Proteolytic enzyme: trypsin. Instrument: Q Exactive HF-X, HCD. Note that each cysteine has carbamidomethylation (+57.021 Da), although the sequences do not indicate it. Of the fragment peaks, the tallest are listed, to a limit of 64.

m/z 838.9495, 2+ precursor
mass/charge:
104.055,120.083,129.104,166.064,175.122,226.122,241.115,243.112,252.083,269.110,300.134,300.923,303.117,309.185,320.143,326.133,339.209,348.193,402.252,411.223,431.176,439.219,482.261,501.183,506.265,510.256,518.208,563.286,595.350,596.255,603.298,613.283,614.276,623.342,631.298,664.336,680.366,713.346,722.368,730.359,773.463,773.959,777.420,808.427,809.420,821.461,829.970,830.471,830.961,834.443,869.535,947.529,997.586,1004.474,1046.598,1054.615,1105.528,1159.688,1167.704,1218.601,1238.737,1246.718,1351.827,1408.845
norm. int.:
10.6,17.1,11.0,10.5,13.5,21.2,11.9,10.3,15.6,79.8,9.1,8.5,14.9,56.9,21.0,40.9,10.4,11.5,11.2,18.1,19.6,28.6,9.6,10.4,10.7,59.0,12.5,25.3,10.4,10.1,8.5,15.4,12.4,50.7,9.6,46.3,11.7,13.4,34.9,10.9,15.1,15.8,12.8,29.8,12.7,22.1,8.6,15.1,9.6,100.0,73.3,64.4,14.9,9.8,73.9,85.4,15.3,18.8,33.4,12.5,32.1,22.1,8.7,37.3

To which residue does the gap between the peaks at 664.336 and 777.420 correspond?
Observed difference: 113.084. Matching residue: leucine or isoleucine (L/I). Residue mass: 113.084.

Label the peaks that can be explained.
imm(M) 104.06; y1-18 129.10; internal GNQ 300.13; b3 303.12; y4 348.19; b4 431.18; b5-17 501.18; y6 506.27; b5 518.21; y7 563.29; a6 603.30; b6-18 613.28; b6 631.30; y8 664.34; b7 730.36; y9 777.42; y10 834.44; y11 947.53; y12 1046.60; y13 1159.69; y14 1246.72

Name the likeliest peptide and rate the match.
MGNQSIVIGITGGTGSGK
Certainty: 99%

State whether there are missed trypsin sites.
Missed sites: 0.

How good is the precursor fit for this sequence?
With a calculated m/z of 838.9354, the error comes to +16.8 ppm.

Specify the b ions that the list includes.
b3, b4, b5, b6 and b7.

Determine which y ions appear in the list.
y4, y6, y7, y8, y9, y10, y11, y12, y13 and y14.